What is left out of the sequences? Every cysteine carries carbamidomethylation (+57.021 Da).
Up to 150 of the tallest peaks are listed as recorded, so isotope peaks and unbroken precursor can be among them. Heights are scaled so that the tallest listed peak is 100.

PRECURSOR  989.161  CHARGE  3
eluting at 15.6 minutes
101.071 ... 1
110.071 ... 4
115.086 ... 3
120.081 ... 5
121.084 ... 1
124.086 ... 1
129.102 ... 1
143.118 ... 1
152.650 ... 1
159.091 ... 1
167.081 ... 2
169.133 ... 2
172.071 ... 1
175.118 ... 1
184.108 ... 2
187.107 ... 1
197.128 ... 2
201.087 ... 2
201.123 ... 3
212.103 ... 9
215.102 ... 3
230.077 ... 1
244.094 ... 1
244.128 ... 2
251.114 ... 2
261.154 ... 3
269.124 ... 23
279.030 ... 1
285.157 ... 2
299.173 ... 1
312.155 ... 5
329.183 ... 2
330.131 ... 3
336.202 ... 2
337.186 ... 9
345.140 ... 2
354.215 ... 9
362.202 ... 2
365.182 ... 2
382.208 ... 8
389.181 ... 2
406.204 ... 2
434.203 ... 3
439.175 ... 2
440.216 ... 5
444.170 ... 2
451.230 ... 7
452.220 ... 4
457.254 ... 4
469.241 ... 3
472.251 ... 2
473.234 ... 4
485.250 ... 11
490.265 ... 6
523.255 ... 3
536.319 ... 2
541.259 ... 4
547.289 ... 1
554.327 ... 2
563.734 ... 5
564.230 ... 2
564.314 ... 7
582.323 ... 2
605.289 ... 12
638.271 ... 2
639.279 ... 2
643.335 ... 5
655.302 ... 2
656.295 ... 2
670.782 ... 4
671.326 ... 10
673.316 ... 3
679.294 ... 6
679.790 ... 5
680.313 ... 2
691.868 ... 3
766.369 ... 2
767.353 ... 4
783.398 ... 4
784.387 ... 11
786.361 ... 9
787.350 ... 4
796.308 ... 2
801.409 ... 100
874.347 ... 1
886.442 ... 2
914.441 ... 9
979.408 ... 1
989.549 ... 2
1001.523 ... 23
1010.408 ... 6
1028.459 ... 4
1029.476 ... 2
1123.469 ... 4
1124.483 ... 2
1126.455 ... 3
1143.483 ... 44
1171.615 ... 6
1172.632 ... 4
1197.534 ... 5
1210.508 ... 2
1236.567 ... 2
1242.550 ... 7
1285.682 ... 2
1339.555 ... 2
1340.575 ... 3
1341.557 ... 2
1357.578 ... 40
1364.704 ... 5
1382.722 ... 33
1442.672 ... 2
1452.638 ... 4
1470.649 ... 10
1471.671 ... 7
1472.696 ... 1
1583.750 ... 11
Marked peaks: y(2) (261.154); y(3) (362.202); y(4) (490.265); y(5) (605.289); y(7) (801.409); y(9) (1001.523); y(11) (1171.615); y(12) (1285.682); y(12)^2 (643.335); y(13) (1382.722); y(13)^2 (691.868); b(4) (485.250); b(5) (671.326); b(6) (786.361); b(8) (1028.459); b(9) (1143.483); b(10) (1242.550); b(11) (1357.578); b(11)^2 (679.294); b(12) (1470.649); b(13) (1583.750); y(1)-H2O (129.102); y(2)-NH3 (244.128); y(4)-H2O (472.251); y(4)-NH3 (473.234); y(7)-H2O (783.398); y(7)-NH3 (784.387); y(13)-H2O (1364.704); b(9)-NH3 (1126.455); b(9)-NH3^2 (563.734); b(11)-H2O (1339.555); b(11)-NH3 (1340.575); b(11)-NH3^2 (670.782); b(12)-H2O (1452.638); a(4) (457.254); a(12) (1442.672); internal-PV-CO (169.133); internal-NG (172.071); internal-PN-CO (184.108); internal-DV-CO (187.107); internal-PV (197.128); internal-SI (201.123); internal-PN (212.103); internal-DV (215.102); internal-ND (230.077); internal-DQ (244.094); internal-PNG (269.124); internal-NGI (285.157); internal-PVD (312.155); internal-DVD (330.131); internal-DQT (345.140); internal-IPNG (382.208); internal-HWD (439.175); internal-PVDQ (440.216); internal-NDVD (444.170); internal-PNGIS (469.241); internal-PVDQT (541.259); internal-PNGISI (582.323); internal-PVDQTN (655.302); immonium Q (101.071); immonium H (110.071); immonium F (120.081); immonium W (159.091); immonium F M+1 (121.084); b(11)^2 M+1 (679.790)
Rank 1: FSIHWDQNDVDLIPNGISIPVDQTNK
ID confidence: 0.99
Modifications: none; Elemental formula: C132H201N35O43; Intensity explained: 77%; Measured neutral mass: 2964.461 Da

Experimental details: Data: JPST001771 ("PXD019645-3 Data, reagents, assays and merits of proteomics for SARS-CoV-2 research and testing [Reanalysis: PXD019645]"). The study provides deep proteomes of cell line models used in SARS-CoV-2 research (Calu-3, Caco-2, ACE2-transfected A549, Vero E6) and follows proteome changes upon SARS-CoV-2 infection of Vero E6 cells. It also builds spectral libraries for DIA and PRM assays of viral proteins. Sample conditions: material: cells. Digestion protease: trypsin. Tandem mass spectra were obtained on Orbitrap Fusion Lumos.